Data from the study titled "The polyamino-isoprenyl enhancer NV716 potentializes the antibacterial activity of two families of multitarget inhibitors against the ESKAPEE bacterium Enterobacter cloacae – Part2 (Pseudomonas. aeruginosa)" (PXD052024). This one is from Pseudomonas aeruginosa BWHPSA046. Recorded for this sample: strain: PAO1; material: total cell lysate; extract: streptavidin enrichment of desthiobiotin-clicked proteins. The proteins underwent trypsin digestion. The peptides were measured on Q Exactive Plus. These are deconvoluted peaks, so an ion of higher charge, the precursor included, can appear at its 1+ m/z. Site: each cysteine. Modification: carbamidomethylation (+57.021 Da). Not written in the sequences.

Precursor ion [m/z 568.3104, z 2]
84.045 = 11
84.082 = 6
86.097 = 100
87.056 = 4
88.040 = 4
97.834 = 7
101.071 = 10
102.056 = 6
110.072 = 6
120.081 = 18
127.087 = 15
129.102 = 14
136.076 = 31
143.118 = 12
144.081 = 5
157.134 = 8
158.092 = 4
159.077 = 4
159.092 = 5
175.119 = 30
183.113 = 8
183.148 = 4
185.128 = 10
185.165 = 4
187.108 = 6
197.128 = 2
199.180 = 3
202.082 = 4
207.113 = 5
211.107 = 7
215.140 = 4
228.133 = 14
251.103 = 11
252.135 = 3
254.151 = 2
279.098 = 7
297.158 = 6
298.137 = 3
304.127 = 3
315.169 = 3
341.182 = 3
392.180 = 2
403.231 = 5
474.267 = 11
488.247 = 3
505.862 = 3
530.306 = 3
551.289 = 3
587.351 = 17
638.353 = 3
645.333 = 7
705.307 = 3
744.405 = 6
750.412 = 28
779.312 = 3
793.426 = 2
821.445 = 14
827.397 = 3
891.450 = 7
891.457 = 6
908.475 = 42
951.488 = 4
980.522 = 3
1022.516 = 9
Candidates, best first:
- LNSAYLALDR (near certain, 99%)
Modifications: none; Elemental formula: C50H82N14O16; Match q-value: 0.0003; Source protein: Uncharacterized protein PA3568 (PA3568, P28812); Position in protein: 51-60; Protein's organism: Pseudomonas aeruginosa; Neutral mass: 1134.606 Da; Order not fixed by the main ion series: L8-D9
Ion assignments:
ion	m/z
immonium L/I	86.10
y8	908.48
immonium Y	136.08
y1	175.12
y6	750.41
y5	587.35
b2	228.13
y7	821.45
y4	474.27
LA internal	185.13
y9	1022.52
LA-CO internal	157.13
b6-NH3	645.33
b2-NH3	211.11
y8-NH3	891.46
b3-H2O	297.16
y3	403.23
immonium D	88.04
immonium N	87.06
NS internal	202.08
SA internal	159.08
y1-NH3	158.09
b3-NH3	298.14
b3	315.17